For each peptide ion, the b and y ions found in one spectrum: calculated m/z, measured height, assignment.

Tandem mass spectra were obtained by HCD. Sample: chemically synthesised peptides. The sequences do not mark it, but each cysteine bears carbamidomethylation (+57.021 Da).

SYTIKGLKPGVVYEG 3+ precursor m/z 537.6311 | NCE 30
205.082(35) [y2]
251.103(100) [b2]
352.150(98) [b3]
368.145(24) [y3]
465.234(28) [b4]
572.840(18) [b11++]
573.830(7) [y11++]
593.329(10) [b5]
622.374(68) [b12++]
650.351(18) [b6]
680.895(15) [y13++]
703.906(41) [b13++]
720.356(7) [y7]
763.435(73) [b7]
768.427(18) [b14++]
848.451(7) [y8]
891.530(18) [b8]
1144.672(6) [b11]

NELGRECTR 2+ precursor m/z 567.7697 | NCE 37
175.119(93) [y1]
244.093(98) [b2]
276.167(13) [y2]
357.177(22) [b3]
389.685(7) [y6++]
436.197(19) [y3]
446.227(100) [y7++]
565.240(41) [y4]
570.299(11) [b5]
699.342(8) [b6]
778.362(9) [y6]
859.373(9) [b7]
960.420(10) [b8]

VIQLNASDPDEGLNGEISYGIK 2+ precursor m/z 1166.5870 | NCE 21
147.113(5) [y1]
317.218(11) [y3]
341.218(24) [b3]
454.302(16) [b4]
567.314(17) [y5]
639.382(21) [b6]
726.414(13) [b7]
841.441(42) [b8]
980.505(16) [y9]
996.481(20) [y19++]
1060.511(42) [y20++]
1150.610(23) [y11]
1466.712(11) [b14]
1491.733(100) [y14]
1606.760(28) [y15]
1693.792(26) [y16]
1764.829(10) [y17]
1878.872(15) [y18]

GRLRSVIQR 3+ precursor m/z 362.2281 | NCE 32
175.119(56) [y1]
208.634(5) [y3++]
214.130(14) [b2]
242.161(30) [b4++]
285.677(15) [b5++]
303.178(61) [y2]
327.214(6) [b3]
335.211(27) [b6++]
379.735(12) [y6++]
391.753(27) [b7++]
416.262(100) [y3]
436.277(73) [y7++]
455.783(26) [b8++]
515.330(26) [y4]
602.362(34) [y5]
669.415(4) [b6]
782.500(3) [b7]

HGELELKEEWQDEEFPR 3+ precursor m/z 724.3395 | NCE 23
175.119(5) [y1]
195.088(40) [b2]
272.172(39) [y2]
324.130(21) [b3]
419.240(46) [y3]
437.214(22) [b4]
468.743(30) [b8++]
533.264(45) [b9++]
548.283(16) [y4]
553.749(13) [y8++]
566.257(50) [b5]
626.304(43) [b10++]
677.325(45) [y5]
679.341(52) [b6]
690.333(49) [b11++]
746.839(19) [y11++]
747.847(78) [b12++]
792.352(83) [y6]
803.381(63) [y12++]
807.436(14) [b7]
812.368(15) [b13++]
876.889(38) [b14++]
920.411(61) [y7]
924.444(44) [y14++]
950.423(23) [b15++]
988.965(50) [y15++]
1017.476(100) [y16++]
1106.490(40) [y8]
1235.533(14) [y9]
1364.575(13) [y10]

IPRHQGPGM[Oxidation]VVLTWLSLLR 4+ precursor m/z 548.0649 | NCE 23
175.119(2) [y1]
244.663(3) [y4++]
288.203(9) [y2]
301.205(10) [y5++]
330.836(3) [b9+++]
363.859(2) [b10+++]
394.245(9) [y6++]
396.882(11) [b11+++]
401.287(13) [y3]
434.576(2) [b12+++]
444.769(5) [y7++]
468.259(15) [b13+++]
488.319(100) [y4]
495.751(9) [b9++]
501.311(1) [y8++]
504.304(1) [b4]
530.285(9) [b14+++]
545.285(32) [b10++]
567.980(3) [b15+++]
594.819(32) [b11++]
596.991(2) [b16+++]
601.403(45) [y5]
651.361(41) [b12++]
701.885(58) [b13++]
787.482(24) [y6]
794.924(52) [b14++]
851.466(4) [b15++]
888.530(15) [y7]
894.983(1) [b16++]
1001.614(9) [y8]

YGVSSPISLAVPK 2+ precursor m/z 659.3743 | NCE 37
147.113(13) [y1]
221.092(100) [b2]
244.166(94) [y2]
320.160(11) [b3]
343.234(18) [y3]
407.193(4) [b4]
412.766(15) [y8++]
414.271(10) [y4]
494.225(3) [b5]
527.355(6) [y5]
614.387(18) [y6]
727.471(6) [y7]
824.524(27) [y8]
911.556(11) [y9]
998.588(21) [y10]
1097.656(2) [y11]
1154.678(5) [y12]

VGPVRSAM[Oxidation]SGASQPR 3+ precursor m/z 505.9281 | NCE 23
157.097(11) [b2]
244.135(2) [y4++]
254.150(1) [b3]
272.172(5) [y2]
279.653(1) [y5++]
308.164(1) [y6++]
334.198(2) [b7++]
351.680(3) [y7++]
353.218(1) [b4]
400.230(2) [y3]
407.716(11) [b8++]
425.198(4) [y8++]
451.232(4) [b9++]
460.716(1) [y9++]
479.742(5) [b10++]
487.262(17) [y4]
504.232(1) [y10++]
509.319(2) [b5]
515.261(4) [b11++]
558.299(11) [y5]
558.777(1) [b12++]
582.283(7) [y11++]
615.321(12) [y6]
622.806(2) [b13++]
631.817(7) [y12++]
667.389(4) [b7]
671.333(3) [b14++]
680.344(59) [y13++]
702.353(19) [y7]
708.854(100) [y14++]
814.424(2) [b8]
849.388(2) [y8]
958.477(1) [b10]

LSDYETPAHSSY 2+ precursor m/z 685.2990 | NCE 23
182.081(8) [y1]
201.123(32) [b2]
269.113(5) [y2]
316.150(36) [b3]
356.145(4) [y3]
446.196(1) [y8++]
479.214(13) [b4]
493.204(11) [y4]
507.730(1) [b9++]
527.727(5) [y9++]
551.246(3) [b10++]
564.241(4) [y5]
585.241(7) [y10++]
594.762(11) [b11++]
608.256(22) [b5]
628.757(7) [y11++]
661.294(100) [y6]
709.304(21) [b6]
762.342(68) [y7]
806.357(1) [b7]
877.394(1) [b8]
891.384(37) [y8]
1014.453(3) [b9]
1054.448(22) [y9]
1101.485(2) [b10]
1169.475(35) [y10]
1188.517(3) [b11]
1256.507(20) [y11]

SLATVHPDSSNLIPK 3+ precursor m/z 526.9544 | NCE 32
147.113(8) [y1]
201.123(37) [b2]
244.166(100) [y2]
272.160(3) [b3]
357.250(3) [y3]
373.208(1) [b4]
485.764(5) [y9++]
554.293(15) [y10++]
603.828(2) [y11++]
609.336(1) [b6]
654.351(9) [y12++]
668.349(1) [b13++]
671.409(1) [y6]
689.870(51) [y13++]
746.412(2) [y14++]
758.441(2) [y7]
873.468(2) [y8]
970.520(31) [y9]
995.479(1) [b10]
1107.579(6) [y10]
1109.522(2) [b11]
1206.648(1) [y11]
1222.606(1) [b12]

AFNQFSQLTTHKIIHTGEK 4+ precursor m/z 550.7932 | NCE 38
147.113(100) [y1]
219.113(27) [b2]
333.177(14) [y3]
434.225(42) [y4]
531.806(17) [y9++]
571.283(45) [y5]
582.330(20) [y10++]
632.854(14) [y11++]
684.367(28) [y6]
689.396(29) [y12++]
796.941(36) [y14++]
797.452(61) [y7]
870.476(13) [y15++]
925.547(35) [y8]
1062.605(9) [y9]